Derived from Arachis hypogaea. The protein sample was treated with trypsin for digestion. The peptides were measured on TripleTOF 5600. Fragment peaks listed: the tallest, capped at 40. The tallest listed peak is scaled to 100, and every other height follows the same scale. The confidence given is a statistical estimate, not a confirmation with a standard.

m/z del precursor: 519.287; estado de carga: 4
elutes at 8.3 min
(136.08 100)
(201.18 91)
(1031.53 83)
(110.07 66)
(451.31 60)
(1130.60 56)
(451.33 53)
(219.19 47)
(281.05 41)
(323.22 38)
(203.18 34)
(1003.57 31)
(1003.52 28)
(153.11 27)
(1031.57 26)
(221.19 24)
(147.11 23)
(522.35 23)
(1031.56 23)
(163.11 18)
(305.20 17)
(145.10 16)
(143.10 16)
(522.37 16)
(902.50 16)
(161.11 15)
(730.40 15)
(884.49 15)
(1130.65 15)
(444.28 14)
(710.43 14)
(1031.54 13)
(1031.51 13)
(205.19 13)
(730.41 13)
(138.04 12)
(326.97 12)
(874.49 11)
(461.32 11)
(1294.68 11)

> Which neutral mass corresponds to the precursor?
M = (m/z − 1.00728) × 4 = 2073.119 Da.

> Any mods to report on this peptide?
Affirmative: an iTRAQ 8-plex tag on the N-terminus and an iTRAQ 8-plex tag on K14.

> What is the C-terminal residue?
Residue: lysine (K).

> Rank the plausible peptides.
- [iTRAQ8plex]-RPGDATEVYASTAK[iTRAQ8plex] (prob. 99%)

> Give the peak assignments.
136.08 (immonium Y), 451.31 (y1), 461.32 (b1), 522.35 (y2), 710.43 (y4), 730.41 (b4), 884.49 (b6-H2O), 902.50 (b6), 1031.54 (b7), 1130.60 (b8)